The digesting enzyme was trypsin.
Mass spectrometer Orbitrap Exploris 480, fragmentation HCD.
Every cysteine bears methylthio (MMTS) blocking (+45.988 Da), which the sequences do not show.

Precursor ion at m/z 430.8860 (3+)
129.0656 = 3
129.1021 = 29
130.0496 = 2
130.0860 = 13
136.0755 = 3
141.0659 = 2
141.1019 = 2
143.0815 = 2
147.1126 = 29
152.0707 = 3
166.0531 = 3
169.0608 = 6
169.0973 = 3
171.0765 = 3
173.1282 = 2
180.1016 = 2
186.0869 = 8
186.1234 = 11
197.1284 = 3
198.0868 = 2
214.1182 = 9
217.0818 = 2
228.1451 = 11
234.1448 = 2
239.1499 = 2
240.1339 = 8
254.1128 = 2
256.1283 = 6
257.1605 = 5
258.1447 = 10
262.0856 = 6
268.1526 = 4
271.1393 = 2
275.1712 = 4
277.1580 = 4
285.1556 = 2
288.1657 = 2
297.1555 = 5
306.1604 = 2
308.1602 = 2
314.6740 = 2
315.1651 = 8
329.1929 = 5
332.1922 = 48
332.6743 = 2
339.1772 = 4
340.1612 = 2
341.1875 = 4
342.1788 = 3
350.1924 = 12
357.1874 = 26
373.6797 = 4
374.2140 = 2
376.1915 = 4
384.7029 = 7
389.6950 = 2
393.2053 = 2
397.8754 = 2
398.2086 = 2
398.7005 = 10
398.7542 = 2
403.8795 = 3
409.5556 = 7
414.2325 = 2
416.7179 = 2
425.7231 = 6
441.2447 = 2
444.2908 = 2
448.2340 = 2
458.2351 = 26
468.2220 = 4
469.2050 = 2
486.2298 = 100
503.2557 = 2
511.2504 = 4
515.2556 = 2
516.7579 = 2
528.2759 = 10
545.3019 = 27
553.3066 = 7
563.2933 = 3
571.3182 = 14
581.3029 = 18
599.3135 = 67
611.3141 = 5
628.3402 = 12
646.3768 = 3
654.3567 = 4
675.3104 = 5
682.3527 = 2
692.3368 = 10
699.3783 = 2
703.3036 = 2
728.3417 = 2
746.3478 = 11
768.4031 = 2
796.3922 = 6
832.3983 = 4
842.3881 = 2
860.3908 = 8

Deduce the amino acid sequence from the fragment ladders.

A neutral mass of 1289.636 Da follows from the precursor at m/z 430.8860 with charge 3+.

y series, read from the C-terminus, starting from water plus a proton (19.018):
y1 147.1126: +128.0948 = K
y2 275.1712: +128.0586 = Q
y3 332.1922: +57.0210 = G
y5 545.3019: +213.1097 = tentatively G + R, or N + V, order unknown
y6 692.3368: +147.0349 = M(+15.99)
What is left from the last y ion to MH+: 598.31 = an unassigned stretch

b series (read from the N-terminus; start 1.007, a proton):
b2 228.1451: +227.1378 = tentatively A + R, or L/I + N, or Q + V, order unknown
b3 357.1874: +129.0423 = E
b4 486.2298: +129.0424 = E
b5 599.3135: +113.0837 = L/I
b6 746.3478: +147.0343 = M(+15.99)
b7 860.3908: +114.0430 = N

Joining the ladders at b 860.3908 and y 332.1922: 99.07 = V

Reading, N- to C-terminus: [227.1378]EELM[+15.9949]NVGQK (unresolved stretches are given as masses). Each L may be isoleucine.

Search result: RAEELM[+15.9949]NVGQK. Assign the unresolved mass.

Gap 227.1378 -> RA (227.138)
Total: 1289.640 Da calculated, 1289.636 Da from the precursor.

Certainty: near certain, 99%
Peak labels: y1-H2O = 129.1021 | y1-NH3 = 130.0860 | y1 = 147.1126 | int. GQ = 186.0869 | int. NV-CO = 186.1234 | int. NV = 214.1182 | b2 = 228.1451 | y2-H2O = 257.1605 | y2-NH3 = 258.1447 | int. M[+15.9949]N = 262.0856 | int. NVG = 271.1393 | y2 = 275.1712 | int. VGQ = 285.1556 | y3-NH3 = 315.1651 | a3 = 329.1929 | y3 = 332.1922 | b3-H2O = 339.1772 | b3-NH3 = 340.1612 | b3 = 357.1874 | b6 2+ = 373.6797 | precursor-CH4SO 3+ = 409.5556 | y4-NH3 = 414.2325 | a4 = 458.2351 | b4-H2O = 468.2220 | b4-NH3 = 469.2050 | b4 = 486.2298 | y5-NH3 = 528.2759 | y5 = 545.3019 | a5 = 571.3182 | b5-H2O = 581.3029 | b5 = 599.3135 | y6-CH4SO = 628.3402 | y6-NH3 = 675.3104 | b6-CH4SO = 682.3527 | y6 = 692.3368 | b6-H2O = 728.3417 | b6 = 746.3478 | b7-CH4SO = 796.3922 | a7 = 832.3983 | b7-H2O = 842.3881 | b7 = 860.3908